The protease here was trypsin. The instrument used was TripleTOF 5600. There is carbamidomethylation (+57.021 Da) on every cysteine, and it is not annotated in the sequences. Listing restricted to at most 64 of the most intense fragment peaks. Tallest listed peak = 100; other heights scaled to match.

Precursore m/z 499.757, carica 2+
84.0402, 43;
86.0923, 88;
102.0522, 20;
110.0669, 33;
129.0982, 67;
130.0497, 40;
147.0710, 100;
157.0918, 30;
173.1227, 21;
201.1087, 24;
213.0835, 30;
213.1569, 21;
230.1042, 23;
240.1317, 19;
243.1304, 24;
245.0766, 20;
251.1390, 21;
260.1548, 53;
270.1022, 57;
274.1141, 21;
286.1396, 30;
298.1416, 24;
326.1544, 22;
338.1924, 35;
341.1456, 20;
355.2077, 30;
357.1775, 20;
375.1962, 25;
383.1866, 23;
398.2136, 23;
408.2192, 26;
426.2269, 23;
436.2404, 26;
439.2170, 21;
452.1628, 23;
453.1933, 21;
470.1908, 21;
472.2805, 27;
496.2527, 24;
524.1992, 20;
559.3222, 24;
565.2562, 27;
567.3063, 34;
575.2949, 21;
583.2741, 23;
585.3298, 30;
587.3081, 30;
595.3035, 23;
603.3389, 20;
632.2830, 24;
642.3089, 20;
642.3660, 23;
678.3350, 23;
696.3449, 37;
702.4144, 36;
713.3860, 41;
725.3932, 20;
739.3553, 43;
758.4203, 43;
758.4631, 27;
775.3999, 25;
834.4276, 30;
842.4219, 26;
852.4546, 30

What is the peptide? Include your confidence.
GVEAGPDLLQ
Probability correct: 99%
Next best: n/a

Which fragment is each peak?
m/z 130.0497: y1-NH3
m/z 243.1304: y2-NH3
m/z 286.1396: b3
m/z 357.1775: b4
m/z 567.3063: y5-H2O
m/z 585.3298: y5
m/z 696.3449: y7-NH3
m/z 713.3860: y7
m/z 739.3553: b8
m/z 834.4276: b9-H2O
m/z 842.4219: y8
m/z 852.4546: b9

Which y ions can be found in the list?
y5, y7 and y8.

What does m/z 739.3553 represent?
At m/z 739.3553: b8, corresponding to the first 8 residues (GVEAGPDL), charge 1+.